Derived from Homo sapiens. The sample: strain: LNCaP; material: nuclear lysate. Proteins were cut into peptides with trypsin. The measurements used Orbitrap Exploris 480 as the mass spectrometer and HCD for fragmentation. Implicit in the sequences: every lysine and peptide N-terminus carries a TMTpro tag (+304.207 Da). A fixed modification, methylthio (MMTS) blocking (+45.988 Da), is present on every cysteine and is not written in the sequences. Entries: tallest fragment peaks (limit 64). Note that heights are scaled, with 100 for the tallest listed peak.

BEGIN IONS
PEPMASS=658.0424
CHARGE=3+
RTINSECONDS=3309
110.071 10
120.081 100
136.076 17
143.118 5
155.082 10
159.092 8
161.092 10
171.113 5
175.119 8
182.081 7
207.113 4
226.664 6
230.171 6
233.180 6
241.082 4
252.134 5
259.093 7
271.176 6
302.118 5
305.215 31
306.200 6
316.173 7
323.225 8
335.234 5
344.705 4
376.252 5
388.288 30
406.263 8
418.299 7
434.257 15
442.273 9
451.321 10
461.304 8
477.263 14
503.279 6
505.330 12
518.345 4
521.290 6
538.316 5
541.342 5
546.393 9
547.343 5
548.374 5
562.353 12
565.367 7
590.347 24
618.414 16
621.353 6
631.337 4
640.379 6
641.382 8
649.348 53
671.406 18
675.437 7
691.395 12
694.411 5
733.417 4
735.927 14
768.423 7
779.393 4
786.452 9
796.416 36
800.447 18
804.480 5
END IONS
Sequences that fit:
1. ESQFLKEELVAA [confident]
Chemical formula: C77[13C]14H148N16[15N]4O27
Precursor mass error: -6.1 ppm
Intensity explained: 55%
From protein: Catenin alpha-1 (CTNNA1, P35221)
Protein positions: 82-93
Protein's organism: Homo sapiens
Peptide ends: one end was not made by the enzyme
Order not fixed by the main ion series: L5-K6, L9-V10
Annotated peaks: y(2) 161.092, b(1) 434.257, b(2) 521.290, b(3) 649.348, b(4) 796.416, b(6)^2 671.406, b(7)^2 735.927, b(8)^2 800.447, b(2)-18 503.279, b(4)-17 779.393, a(1) 406.263, a(3) 621.353, a(4) 768.423, internal-VA-28 143.118, internal-VA 171.113, internal-EE-18 241.082, internal-EE 259.093, internal-LK 546.393, internal-KE 562.353, internal-LKE 675.437, internal-KEE 691.395, internal-LKEE 804.480, F immonium 120.081, intact tag 305.215